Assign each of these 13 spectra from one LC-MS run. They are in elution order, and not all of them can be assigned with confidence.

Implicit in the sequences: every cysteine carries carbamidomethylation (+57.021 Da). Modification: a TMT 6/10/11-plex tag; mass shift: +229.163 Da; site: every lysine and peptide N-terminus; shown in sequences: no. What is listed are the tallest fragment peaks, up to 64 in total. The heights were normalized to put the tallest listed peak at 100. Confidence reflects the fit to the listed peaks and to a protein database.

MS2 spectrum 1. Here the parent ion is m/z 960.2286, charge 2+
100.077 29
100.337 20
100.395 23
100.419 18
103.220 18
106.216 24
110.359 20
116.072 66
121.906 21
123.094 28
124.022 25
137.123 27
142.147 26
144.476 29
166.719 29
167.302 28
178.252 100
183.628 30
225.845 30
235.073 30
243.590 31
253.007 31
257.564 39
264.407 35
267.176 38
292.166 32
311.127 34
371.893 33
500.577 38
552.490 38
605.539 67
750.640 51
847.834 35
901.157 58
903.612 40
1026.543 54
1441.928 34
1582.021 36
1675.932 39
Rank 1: unknown

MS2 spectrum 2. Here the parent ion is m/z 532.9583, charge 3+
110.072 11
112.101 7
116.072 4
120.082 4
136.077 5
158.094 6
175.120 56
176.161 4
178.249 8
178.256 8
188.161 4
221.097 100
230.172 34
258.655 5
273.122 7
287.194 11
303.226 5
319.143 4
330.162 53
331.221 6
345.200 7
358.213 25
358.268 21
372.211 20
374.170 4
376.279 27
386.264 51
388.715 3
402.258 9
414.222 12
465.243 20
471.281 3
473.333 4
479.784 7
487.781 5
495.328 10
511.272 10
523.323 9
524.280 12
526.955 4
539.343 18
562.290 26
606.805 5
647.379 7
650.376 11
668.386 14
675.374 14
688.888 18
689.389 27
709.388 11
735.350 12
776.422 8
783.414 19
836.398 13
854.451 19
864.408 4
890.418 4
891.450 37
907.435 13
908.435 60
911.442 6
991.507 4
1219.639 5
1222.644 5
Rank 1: not identified

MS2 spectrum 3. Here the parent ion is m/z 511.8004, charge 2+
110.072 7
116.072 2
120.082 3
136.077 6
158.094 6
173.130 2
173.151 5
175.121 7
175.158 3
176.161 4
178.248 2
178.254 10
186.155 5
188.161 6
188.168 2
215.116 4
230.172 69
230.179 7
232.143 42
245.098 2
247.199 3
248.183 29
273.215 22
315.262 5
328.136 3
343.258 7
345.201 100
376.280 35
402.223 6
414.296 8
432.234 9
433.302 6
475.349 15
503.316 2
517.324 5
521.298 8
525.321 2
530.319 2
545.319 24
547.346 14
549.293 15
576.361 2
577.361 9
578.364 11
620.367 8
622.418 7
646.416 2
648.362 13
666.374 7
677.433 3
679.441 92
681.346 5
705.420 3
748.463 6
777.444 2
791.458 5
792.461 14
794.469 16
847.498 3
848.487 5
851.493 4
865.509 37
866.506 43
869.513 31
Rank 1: LAYVDGR
Reliability: 0.60
Fragment assignments: 136.077 is imm. Y | 158.094 is y1-NH3 | 175.121 is y1 | 215.116 is y2-NH3 | 230.172 is tag ion | 232.143 is y2 | 315.262 is a1 | 343.258 is b1 | 414.296 is b2 | 577.361 is b3 | 791.458 is b5 | 848.487 is b6

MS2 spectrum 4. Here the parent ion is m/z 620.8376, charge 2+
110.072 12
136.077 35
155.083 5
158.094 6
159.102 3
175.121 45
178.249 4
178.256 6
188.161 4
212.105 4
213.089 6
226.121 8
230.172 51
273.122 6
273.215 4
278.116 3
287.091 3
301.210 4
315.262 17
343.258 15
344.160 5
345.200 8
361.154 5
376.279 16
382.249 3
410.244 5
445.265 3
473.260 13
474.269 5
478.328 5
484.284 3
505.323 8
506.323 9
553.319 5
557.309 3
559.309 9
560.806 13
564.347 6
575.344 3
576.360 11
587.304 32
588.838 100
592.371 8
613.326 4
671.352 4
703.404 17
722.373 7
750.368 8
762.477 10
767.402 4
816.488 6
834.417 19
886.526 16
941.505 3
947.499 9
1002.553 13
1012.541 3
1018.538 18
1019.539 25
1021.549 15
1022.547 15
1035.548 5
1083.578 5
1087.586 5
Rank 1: IYNM(ox)IADR
Reliability: 0.60
Fragment assignments: 136.077 is imm. Y | 158.094 is y1-NH3 | 175.121 is y1 | 230.172 is tag ion | 273.122 is y2-NH3 | 315.262 is a1 | 343.258 is b1 | 344.160 is y3-NH3 | 474.269 is y4 | 478.328 is a2 | 506.323 is b2 | 557.309 is y5-CH4SO | 588.838 is precursor-CH4SO++ | 592.371 is a3 | 671.352 is y6-CH4SO | 703.404 is b4-CH4SO | 767.402 is b4 | 816.488 is b5-CH4SO | 834.417 is y7-CH4SO | 1002.553 is b7-CH4SO

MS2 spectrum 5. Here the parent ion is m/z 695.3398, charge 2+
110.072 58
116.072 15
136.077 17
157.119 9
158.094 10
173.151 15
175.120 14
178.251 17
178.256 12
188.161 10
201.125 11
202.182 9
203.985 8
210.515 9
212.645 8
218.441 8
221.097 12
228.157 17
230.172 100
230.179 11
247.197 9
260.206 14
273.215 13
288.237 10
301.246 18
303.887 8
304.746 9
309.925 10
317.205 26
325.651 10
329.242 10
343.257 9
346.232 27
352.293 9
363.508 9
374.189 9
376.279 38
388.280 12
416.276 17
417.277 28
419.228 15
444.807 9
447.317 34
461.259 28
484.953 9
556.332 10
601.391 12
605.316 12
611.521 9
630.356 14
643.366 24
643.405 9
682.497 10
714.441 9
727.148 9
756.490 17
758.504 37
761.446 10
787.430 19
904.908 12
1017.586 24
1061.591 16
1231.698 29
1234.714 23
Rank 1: none found

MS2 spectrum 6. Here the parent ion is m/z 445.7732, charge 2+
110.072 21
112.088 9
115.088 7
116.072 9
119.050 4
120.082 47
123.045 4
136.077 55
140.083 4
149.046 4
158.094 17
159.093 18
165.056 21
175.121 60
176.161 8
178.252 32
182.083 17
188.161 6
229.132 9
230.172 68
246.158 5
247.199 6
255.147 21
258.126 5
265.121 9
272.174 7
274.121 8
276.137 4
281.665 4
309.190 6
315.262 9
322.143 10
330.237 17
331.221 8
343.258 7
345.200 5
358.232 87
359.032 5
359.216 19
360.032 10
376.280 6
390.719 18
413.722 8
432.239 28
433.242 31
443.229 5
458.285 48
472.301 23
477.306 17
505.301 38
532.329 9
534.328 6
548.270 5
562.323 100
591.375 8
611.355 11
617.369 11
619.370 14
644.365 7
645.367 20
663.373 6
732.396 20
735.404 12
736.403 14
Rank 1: unidentified

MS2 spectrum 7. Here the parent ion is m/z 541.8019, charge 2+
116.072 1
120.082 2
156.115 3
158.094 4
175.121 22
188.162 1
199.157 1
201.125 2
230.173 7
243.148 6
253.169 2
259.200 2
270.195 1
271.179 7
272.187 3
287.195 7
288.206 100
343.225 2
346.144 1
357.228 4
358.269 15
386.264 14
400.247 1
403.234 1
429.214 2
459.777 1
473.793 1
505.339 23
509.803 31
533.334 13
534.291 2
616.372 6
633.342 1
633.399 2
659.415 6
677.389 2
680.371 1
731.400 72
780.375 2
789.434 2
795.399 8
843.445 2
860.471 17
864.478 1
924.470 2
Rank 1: GVFM(ox)DIR
Reliability: 0.90
Modifications: oxidation on M4
Calculated monoisotopic mass: 1081.5793 Da
Fragment assignments: 120.082 is imm. F | 158.094 is y1-NH3 | 175.121 is y1 | 230.173 is tag ion | 259.200 is a1 | 270.195 is y2-H2O | 271.179 is y2-NH3 | 287.195 is b1 | 288.206 is y2 | 358.269 is a2 | 386.264 is b2 | 403.234 is y3 | 505.339 is a3 | 509.803 is precursor-CH4SO++ | 533.334 is b3 | 616.372 is b4-CH4SO | 633.342 is y5-CH4SO | 680.371 is b4 | 731.400 is b5-CH4SO | 795.399 is b5

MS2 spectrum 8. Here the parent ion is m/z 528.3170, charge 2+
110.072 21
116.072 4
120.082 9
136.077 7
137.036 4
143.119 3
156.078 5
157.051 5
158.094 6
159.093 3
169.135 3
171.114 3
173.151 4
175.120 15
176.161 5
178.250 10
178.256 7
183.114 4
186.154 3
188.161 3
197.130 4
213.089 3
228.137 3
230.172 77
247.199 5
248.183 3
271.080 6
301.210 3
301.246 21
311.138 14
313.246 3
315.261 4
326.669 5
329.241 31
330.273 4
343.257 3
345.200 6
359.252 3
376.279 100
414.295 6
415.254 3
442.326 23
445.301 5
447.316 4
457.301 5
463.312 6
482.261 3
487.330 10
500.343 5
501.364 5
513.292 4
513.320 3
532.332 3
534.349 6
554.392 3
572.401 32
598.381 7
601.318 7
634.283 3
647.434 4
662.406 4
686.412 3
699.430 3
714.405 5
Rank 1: no confident match

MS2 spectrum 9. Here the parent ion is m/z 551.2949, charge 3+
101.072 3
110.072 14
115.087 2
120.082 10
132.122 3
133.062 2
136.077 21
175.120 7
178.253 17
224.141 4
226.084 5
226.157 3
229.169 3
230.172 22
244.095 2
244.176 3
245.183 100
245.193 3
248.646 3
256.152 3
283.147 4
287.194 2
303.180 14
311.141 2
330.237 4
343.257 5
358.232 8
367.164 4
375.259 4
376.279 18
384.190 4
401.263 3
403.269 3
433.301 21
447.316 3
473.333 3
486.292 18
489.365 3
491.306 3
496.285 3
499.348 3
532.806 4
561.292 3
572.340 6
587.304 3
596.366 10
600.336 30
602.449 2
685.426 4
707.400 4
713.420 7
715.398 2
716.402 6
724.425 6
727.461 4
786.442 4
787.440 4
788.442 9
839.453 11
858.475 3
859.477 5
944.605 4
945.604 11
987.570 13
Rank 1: not identified

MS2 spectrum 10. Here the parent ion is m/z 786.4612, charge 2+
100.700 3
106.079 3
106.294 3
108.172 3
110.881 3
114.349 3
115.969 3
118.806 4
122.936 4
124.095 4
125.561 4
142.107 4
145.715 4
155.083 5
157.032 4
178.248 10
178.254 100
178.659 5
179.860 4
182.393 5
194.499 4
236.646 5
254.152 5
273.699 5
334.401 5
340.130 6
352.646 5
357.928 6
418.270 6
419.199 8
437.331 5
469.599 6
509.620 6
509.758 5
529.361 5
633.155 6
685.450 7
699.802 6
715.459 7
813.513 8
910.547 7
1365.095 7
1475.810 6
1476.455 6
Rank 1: unassigned

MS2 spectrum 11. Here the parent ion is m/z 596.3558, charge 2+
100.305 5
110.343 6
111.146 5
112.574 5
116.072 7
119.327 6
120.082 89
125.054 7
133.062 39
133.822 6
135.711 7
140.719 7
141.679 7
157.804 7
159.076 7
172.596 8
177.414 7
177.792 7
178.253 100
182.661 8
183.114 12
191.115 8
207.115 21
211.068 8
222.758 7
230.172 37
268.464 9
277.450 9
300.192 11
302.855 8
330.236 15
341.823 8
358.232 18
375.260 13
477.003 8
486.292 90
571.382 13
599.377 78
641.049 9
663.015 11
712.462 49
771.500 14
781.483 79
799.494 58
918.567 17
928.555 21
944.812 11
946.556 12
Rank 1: QQLLSFLN
Reliability: 0.95
Modifications: only the fixed ones
Calculated monoisotopic mass: 1190.6862 Da
Fragment assignments: 120.082 is imm. F | 133.062 is y1 | 230.172 is tag ion | 330.236 is a1 | 358.232 is b1 | 486.292 is b2 | 571.382 is a3 | 599.377 is b3 | 712.462 is b4 | 771.500 is a5 | 781.483 is b5-H2O | 799.494 is b5 | 918.567 is a6 | 928.555 is b6-H2O | 946.556 is b6

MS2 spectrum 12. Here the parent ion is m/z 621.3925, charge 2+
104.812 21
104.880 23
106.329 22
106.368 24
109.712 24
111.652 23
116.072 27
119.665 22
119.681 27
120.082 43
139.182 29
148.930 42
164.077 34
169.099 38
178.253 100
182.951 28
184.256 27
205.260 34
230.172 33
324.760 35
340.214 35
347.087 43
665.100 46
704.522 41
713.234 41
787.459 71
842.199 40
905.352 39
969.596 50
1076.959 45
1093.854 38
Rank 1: no confident match

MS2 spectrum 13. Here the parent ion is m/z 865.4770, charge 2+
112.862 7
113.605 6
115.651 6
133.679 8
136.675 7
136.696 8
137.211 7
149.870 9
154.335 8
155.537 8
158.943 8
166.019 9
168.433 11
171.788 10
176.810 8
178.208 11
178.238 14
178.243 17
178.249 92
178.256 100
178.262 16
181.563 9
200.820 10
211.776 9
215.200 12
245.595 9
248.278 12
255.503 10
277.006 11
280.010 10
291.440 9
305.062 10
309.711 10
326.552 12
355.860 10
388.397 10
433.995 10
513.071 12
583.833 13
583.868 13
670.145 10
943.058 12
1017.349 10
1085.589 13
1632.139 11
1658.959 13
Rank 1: unidentified

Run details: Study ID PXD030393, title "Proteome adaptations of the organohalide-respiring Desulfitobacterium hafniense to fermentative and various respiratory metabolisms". The specimen is from Desulfitobacterium hafniense DCB-2. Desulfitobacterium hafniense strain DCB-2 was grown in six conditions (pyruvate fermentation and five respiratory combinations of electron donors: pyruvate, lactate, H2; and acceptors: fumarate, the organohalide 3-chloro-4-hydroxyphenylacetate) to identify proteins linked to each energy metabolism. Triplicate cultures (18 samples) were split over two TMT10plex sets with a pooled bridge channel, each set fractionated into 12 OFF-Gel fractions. Experimental condition: strain: DCB-2; material: cells; extract: OFF-Gel peptide fraction; fraction: 04. Enzymatic digestion was performed using trypsin. The mass spectrometer used was Orbitrap Fusion Lumos, with HCD as the fragmentation method.